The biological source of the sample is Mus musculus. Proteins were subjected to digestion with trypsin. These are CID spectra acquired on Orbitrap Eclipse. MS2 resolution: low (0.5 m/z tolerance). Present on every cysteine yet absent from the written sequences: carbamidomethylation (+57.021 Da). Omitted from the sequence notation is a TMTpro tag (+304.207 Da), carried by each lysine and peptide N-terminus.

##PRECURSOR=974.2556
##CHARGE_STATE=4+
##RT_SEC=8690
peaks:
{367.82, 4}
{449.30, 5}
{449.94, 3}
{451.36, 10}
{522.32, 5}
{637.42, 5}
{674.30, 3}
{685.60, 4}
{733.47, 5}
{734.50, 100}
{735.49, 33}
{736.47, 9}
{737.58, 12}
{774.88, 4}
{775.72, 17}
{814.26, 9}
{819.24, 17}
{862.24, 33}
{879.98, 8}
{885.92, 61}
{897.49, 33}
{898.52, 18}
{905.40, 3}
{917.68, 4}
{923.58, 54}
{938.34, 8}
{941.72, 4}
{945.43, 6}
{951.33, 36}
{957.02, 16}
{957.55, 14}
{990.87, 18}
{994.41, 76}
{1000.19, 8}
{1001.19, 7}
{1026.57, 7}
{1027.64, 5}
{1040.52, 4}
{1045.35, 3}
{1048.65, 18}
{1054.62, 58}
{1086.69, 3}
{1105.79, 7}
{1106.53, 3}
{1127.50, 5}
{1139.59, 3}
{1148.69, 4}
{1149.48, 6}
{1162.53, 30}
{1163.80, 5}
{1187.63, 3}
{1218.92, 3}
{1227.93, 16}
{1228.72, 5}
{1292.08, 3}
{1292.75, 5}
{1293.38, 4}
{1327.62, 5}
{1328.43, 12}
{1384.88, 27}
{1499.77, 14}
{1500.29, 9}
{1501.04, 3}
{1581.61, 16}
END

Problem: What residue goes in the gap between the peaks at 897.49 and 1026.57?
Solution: For a gap of 129.08, the match is glutamate (E), with residue mass 129.04.

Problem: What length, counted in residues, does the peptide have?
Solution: 26 residues in total.

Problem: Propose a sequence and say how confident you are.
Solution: SIGYSDLFCLSKDDLMEALTEYPDAK - 0.99

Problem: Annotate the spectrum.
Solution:
mz,ion
367.82,y4++
449.30,y5++
451.36,y1
522.32,y2
637.42,y3
734.50,y4
735.49,y4 isotope
897.49,y5
898.52,y5 isotope
990.87,b12++
1026.57,y6
1027.64,y6 isotope
1040.52,b7
1127.50,y7
1162.53,b15++
1187.63,b8
1227.93,b16++
1292.08,b17++
1327.62,b18++

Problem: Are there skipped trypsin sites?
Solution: 1, C-terminal to K12.

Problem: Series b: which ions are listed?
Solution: b7, b8, b12, b15, b16, b17 and b18.

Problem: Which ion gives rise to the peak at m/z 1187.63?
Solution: The identity of the m/z 1187.63 peak is b8: the first 8 residues (SIGYSDLF), charge 1+.